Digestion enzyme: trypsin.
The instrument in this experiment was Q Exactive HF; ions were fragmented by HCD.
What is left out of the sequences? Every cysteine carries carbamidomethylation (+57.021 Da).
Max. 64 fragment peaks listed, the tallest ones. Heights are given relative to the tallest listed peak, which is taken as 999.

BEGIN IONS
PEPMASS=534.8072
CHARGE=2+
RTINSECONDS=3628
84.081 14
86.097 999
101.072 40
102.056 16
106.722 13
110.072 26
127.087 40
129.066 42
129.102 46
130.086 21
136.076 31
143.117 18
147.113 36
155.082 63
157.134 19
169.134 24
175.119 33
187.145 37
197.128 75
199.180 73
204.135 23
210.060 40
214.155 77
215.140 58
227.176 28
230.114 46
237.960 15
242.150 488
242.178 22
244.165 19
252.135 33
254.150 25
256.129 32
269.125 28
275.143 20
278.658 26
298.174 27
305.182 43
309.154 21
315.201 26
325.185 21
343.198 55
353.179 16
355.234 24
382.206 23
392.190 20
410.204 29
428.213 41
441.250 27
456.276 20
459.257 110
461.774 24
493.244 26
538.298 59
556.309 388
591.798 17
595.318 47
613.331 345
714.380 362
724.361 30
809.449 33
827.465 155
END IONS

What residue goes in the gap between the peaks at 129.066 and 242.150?
It works out to 113.084, which fits leucine or isoleucine (L/I) (residue mass 113.084).

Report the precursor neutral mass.
Mass (neutral) 1067.600 Da, computed as (m/z − 1.00728) × 2.

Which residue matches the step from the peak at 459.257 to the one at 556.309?
They sit 97.052 apart, and that matches proline (P) (residue mass 97.053).

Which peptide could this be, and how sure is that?
GAILTGPPGTGK
Certainty: 0.99
Also possible: -

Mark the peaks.
86.097 is immonium L/I; 242.150 is b3; 556.309 is y6; 714.380 is y8; 613.331 is y7; 827.465 is y9; 459.257 is y5; 214.155 is a3; 197.128 is LT-H2O internal; 199.180 is IL-CO internal; 155.082 is GP internal; 538.298 is y6-H2O; 215.140 is LT internal; 595.318 is y7-H2O; 129.102 is y1-H2O; 305.182 is y3; 129.066 is b2; 127.087 is GP-CO internal; 101.072 is a2; 187.145 is LT-CO internal; 147.113 is y1; 809.449 is y9-H2O; 252.135 is GPP internal; 256.129 is TGP internal; 410.204 is PPGTG internal; 227.176 is IL internal; 441.250 is y5-H2O; 278.658 is y6++; 355.234 is b4; 461.774 is y10-H2O++; 204.135 is y2; 130.086 is y1-NH3; 309.154 is GPPG internal; 84.081 is immonium K-NH3

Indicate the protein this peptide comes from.
AFG3-like protein spg-7 (spg-7, Q9N3T5, Caenorhabditis elegans), residues 328 to 339; the same sequence is also encoded elsewhere (other genes: 1).